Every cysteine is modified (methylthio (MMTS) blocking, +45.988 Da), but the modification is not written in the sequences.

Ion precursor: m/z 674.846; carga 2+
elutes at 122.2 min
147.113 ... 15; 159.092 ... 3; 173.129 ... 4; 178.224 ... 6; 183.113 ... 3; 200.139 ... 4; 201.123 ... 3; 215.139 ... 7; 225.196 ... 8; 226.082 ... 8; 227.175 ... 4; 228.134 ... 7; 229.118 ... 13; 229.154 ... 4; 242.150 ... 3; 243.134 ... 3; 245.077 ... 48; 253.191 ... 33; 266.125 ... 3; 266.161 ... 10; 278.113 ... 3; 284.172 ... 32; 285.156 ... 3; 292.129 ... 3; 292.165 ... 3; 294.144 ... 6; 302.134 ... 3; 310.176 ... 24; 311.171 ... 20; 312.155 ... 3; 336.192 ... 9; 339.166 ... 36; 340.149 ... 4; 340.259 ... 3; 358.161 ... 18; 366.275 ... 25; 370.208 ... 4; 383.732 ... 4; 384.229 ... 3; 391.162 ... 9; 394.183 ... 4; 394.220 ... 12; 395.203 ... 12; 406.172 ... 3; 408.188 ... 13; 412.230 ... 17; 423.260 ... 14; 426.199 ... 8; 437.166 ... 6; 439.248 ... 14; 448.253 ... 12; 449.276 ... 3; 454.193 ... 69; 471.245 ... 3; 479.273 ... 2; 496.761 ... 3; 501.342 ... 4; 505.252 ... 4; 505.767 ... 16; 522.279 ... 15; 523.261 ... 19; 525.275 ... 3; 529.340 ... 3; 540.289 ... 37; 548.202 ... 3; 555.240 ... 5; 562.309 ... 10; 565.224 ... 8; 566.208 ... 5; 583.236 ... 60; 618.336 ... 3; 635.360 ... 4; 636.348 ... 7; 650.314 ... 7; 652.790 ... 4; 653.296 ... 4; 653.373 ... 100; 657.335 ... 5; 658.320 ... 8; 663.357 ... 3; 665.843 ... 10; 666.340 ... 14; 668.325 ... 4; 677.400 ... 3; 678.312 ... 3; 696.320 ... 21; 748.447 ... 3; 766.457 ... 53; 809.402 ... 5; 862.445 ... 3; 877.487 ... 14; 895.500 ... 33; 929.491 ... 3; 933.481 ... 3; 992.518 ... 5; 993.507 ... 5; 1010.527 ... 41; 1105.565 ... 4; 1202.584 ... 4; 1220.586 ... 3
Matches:
1) [Gln->pyro-Glu]-QNLDEILQQHK: 99%
Mods: cyclisation to pyroglutamate on the N-terminus
Bonds covered: 9 of 10
Protein match: Nuclear receptor corepressor 2 (Ncor2, Q9WU42)
Location: 656-666
Protein's organism: Mus musculus
Precursor neutral mass: 1347.677 Da
Peak annotations: 147.113 y1 | 200.139 int NL-CO | 201.123 int LD-CO | 215.139 int EI-CO | 226.082 b2 | 227.175 int IL | 228.134 int NL | 229.118 int LD | 242.150 int LQ | 243.134 int EI | 245.077 int DE | 266.125 int QH | 266.161 y2-H2O | 284.172 y2 | 311.171 a3 | 339.166 b3 | 340.149 int LDE-H2O | 358.161 int LDE | 370.208 int LQQ | 383.732 y6(2+) | 394.183 int QQH | 394.220 y3-H2O | 395.203 y3-NH3 | 412.230 y3 | 426.199 a4 | 437.166 b4-NH3 | 439.248 y7-H2O(2+) | 448.253 y7(2+) | 454.193 b4 | 471.245 int LDEI | 496.761 y8-H2O(2+) | 505.767 y8(2+) | 522.279 y4-H2O | 523.261 y4-NH3 | 540.289 y4 | 555.240 a5 | 562.309 y9(2+) | 565.224 b5-H2O | 566.208 b5-NH3 | 583.236 b5 | 636.348 y5-NH3 | 653.373 y5 | 665.843 p-H2O(2+) | 666.340 p-NH3(2+) | 668.325 a6 | 678.312 b6-H2O | 696.320 b6 | 766.457 y6 | 809.402 b7 | 877.487 y7-H2O | 895.500 y7 | 992.518 y8-H2O | 993.507 y8-NH3 | 1010.527 y8 | 1202.584 b10

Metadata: Organism: Mus musculus. Experimental condition: strain: TSGFP trophoblast stem cell line; material: trophoblast stem cells; genotype: Tbl1x-3xFlag overexpression; treatment: PD0325901; dose: 3 µM; extract: anti-FLAG co-immunoprecipitation of nuclear extract, on-bead digest; method: Orbitrap Fusion Lumos. For digestion, trypsin was used. MS/MS fragmentation: HCD.